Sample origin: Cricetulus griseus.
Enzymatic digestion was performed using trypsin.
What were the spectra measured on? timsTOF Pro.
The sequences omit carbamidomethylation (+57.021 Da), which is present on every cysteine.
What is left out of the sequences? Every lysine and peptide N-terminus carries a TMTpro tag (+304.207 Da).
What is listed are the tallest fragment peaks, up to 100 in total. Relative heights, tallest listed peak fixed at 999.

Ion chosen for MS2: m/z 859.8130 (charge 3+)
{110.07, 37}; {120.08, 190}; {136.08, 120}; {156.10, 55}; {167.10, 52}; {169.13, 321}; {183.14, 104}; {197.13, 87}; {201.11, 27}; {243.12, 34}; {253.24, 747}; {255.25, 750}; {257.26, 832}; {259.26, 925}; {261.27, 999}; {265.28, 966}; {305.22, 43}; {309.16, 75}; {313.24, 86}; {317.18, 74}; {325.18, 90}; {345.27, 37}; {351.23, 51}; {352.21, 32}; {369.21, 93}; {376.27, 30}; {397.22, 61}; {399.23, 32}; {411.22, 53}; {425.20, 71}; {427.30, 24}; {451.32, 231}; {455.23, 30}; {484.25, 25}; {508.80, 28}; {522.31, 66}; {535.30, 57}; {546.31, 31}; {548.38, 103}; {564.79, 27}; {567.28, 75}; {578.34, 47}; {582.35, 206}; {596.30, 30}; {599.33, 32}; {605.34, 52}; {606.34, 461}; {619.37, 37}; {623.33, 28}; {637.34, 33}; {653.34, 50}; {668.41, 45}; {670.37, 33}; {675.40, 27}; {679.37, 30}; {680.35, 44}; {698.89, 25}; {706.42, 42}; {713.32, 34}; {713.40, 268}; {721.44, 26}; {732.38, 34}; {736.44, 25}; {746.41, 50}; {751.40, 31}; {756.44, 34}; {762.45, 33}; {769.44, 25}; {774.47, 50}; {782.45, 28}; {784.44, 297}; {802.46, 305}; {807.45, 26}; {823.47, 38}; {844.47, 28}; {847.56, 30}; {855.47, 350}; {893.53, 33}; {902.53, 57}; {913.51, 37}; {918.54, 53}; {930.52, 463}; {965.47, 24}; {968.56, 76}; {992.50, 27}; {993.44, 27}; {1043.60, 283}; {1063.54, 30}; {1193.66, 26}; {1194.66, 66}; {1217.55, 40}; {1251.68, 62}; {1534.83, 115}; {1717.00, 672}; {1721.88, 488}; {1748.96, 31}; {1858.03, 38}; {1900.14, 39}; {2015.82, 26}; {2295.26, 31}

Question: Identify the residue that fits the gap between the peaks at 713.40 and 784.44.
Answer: The peaks are 71.04 apart, matching alanine (A) with residue mass 71.04.

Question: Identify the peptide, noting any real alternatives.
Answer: ETAPVQLPVSGPELAAMMK
Match confidence: 99%

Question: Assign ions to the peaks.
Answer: 369.21 (int. TAPV); 411.22 (int. PELA); 451.32 (y1+); 535.30 (b2+); 582.35 (y2+); 606.34 (b3+); 713.40 (y3+); 774.47 (a5+); 784.44 (y4+); 802.46 (b5+); 855.47 (y5+); 930.52 (b6+); 968.56 (y6+); 1043.60 (b7+); 1194.66 (y8+); 1251.68 (y9+); 1534.83 (y12+); 1858.03 (y15-NH3+)

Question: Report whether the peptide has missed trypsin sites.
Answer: No missed cleavages.

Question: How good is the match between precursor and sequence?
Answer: That is an error of -1.2 ppm, since the calculated m/z is 859.8140.

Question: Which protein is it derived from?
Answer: E3 ubiquitin-protein ligase HERC2 (Herc2, A0A8C2N1Z2), residues 1851 to 1869 (not unique: other genes encoding it, 1).